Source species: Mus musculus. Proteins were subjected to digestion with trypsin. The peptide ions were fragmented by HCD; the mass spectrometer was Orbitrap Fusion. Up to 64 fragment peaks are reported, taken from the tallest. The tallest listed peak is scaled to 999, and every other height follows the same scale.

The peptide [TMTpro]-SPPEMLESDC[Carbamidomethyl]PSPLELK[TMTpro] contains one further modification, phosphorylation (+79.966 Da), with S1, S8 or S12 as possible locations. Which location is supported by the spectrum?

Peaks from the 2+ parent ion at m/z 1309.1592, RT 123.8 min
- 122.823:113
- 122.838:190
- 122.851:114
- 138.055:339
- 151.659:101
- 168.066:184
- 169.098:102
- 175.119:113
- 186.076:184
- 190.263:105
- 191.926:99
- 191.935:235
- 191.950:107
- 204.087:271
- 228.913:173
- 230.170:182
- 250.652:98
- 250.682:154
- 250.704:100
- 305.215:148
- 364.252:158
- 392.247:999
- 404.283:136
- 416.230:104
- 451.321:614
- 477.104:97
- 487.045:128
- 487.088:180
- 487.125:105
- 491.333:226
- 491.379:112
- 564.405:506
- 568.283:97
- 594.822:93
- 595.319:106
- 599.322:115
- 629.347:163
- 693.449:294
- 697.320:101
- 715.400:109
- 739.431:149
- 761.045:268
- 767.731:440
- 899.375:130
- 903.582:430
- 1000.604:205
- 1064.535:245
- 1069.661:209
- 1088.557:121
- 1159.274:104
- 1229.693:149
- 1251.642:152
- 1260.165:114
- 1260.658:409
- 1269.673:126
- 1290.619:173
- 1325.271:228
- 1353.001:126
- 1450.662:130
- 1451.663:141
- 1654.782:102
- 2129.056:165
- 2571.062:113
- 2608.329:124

Answer: S12 ([TMTpro]-SPPEMLESDC[Carbamidomethyl]PS[Phospho]PLELK[TMTpro]). The ions b9 at 1290.619 and b10 at 1450.662 fit S12 and not S8. Compatible with b1 at 392.247, b9 at 1290.619 and b10 at 1450.662: S12. Not compatible: S1.

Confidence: good
Annotated peaks: tag ion = 305.215, a1 = 364.252, b1 = 392.247, y1 = 451.321, y2 = 564.405, internal PPEML = 568.283, y3 = 693.449, internal PPEMLE = 697.320, b4 = 715.400, y5 = 903.582, y16-H3PO4^2 = 1064.535, y7-H3PO4 = 1069.661, b7 = 1088.557, y8-H3PO4 = 1229.693, prec-H3PO4^2 = 1260.165, b9 = 1290.619, b10 = 1450.662, b10 isotope = 1451.663